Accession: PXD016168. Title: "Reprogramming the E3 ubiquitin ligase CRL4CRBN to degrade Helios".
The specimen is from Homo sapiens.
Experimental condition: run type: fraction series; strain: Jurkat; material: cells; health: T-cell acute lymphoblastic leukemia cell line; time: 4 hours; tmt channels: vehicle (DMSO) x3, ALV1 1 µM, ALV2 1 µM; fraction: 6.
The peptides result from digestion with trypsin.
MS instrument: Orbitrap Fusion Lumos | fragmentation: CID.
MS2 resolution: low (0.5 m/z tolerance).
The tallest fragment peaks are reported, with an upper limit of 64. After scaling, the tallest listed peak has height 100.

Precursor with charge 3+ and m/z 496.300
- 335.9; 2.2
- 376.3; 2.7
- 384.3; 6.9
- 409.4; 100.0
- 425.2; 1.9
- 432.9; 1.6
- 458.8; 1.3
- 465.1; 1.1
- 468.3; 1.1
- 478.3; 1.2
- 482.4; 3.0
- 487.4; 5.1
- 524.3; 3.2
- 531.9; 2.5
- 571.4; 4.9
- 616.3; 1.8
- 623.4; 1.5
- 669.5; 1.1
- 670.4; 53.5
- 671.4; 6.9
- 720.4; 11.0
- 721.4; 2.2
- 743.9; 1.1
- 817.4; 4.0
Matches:
1. (tmt)-VLEVPPVVYSR 99%
PTMs: a TMT 6/10/11-plex tag on the N-terminus
Calculated monoisotopic mass: 1485.8758 Da
Backbone bonds with an ion: 6 of 10
Protein: Cytosolic acyl coenzyme A thioester hydrolase (ACOT7, O00154)
Location: 173-183
Protein's organism: Homo sapiens
Observed mass: 1485.878 Da
Residues the ladder does not order: V1-E3, Y9-R11
Annotated peaks:
- 335.9; 2.2 ?
- 376.3; 2.7 ?
- 384.3; 6.9 b5++
- 409.4; 100.0 y7++
- 425.2; 1.9 ?
- 432.9; 1.6 ?
- 458.8; 1.3 ?
- 465.1; 1.1 ?
- 468.3; 1.1 ?
- 478.3; 1.2 ?
- 482.4; 3.0 b7++
- 487.4; 5.1 ?
- 524.3; 3.2 y4+
- 531.9; 2.5 b8++
- 571.4; 4.9 b3+
- 616.3; 1.8 ?
- 623.4; 1.5 y5+
- 669.5; 1.1 ?
- 670.4; 53.5 b4+
- 671.4; 6.9 b4+ isotope
- 720.4; 11.0 y6+
- 721.4; 2.2 y6+ isotope
- 743.9; 1.1 ?
- 817.4; 4.0 y7+